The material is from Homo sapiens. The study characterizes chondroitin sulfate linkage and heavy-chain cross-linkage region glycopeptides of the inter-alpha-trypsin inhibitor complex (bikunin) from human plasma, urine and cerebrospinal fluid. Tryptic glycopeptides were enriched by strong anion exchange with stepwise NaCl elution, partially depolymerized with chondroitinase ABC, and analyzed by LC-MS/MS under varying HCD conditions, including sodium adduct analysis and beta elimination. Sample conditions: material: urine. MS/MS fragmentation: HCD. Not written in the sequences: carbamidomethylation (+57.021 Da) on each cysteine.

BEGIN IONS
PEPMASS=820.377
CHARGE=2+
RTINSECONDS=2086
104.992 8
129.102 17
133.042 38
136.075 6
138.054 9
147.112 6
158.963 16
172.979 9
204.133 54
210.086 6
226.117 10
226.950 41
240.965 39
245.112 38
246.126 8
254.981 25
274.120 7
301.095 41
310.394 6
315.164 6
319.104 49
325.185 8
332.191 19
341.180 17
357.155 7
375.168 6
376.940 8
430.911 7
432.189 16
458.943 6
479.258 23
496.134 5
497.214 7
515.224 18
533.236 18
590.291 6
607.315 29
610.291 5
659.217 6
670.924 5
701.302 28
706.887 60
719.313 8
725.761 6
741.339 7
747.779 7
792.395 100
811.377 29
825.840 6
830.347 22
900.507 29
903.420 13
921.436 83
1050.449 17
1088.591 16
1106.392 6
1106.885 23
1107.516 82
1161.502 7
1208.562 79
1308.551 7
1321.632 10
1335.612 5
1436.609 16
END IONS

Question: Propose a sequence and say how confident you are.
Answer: ASCLTWEGQQFQGK (confidence 99%)

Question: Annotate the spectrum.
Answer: y1 = 147.112, y2 = 204.133, y3 = 332.191, y4 = 479.258, y5 = 607.315, y7 = 792.395, y8 = 921.436, y9 = 1107.516, y10 = 1208.562, y12 2+ = 741.339, b3 = 319.104, b4 = 432.189, b5 = 533.236, b6 = 719.313, b10 = 1161.502, b11 = 1308.551, b12 = 1436.609, y1-H2O = 129.102, y3-NH3 = 315.164, y5-NH3 = 590.291, y8-H2O = 903.420, b3-H2O = 301.095, b5-H2O = 515.224, b6-H2O = 701.302, b7-H2O = 830.347, prec-H2O 2+ = 811.377, int CL-CO = 246.126, int CL = 274.120, int CLT-H2O = 357.155, int CLT = 375.168, C(cam) immonium = 133.042

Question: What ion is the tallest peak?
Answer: The peak at m/z 792.395 is the ion y7, which here means the last 7 residues (GQQFQGK), charge 1+.

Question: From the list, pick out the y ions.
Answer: y1, y2, y3, y4, y5, y7, y8, y9, y10 and y12.